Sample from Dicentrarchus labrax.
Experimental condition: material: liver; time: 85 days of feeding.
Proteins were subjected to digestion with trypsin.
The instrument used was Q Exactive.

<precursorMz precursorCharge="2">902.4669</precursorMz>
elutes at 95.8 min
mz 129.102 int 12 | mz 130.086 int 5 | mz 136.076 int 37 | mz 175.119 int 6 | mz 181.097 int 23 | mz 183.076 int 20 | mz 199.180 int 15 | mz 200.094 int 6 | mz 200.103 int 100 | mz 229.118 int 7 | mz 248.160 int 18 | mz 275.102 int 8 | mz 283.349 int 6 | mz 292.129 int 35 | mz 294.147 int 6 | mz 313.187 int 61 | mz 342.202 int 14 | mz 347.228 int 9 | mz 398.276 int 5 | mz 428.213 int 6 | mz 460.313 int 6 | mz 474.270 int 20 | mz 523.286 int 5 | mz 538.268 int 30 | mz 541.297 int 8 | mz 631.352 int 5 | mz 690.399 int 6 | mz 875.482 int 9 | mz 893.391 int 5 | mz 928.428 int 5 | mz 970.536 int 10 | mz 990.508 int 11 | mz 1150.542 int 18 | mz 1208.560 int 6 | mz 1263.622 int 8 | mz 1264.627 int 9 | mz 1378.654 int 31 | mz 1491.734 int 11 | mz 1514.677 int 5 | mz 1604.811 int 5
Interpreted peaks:
y1-H2O	129.102
y1-NH3	130.086
b2-NH3	183.076
b2	200.103
ID internal	229.118
y2	248.160
b3	313.187
LID internal	342.202
y3	347.228
y4	460.313
b5-H2O	523.286
b5	541.297
y6	690.399
y8	875.482
y9	990.508
y10	1150.542
y11	1263.622
y11 isotope	1264.627
y12	1378.654
y13	1491.734
y14	1604.811
Interpretation: AQLIDLC[Carbamidomethyl]DGQTELVTK (good)
Theoretical neutral mass: 1802.9084 Da; Precursor mass error: +6.0 ppm; Bonds covered: 11 of 15; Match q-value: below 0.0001; Residues whose order the peaks leave open: A1-Q2, G9-Q10, T11-E12, T15-K16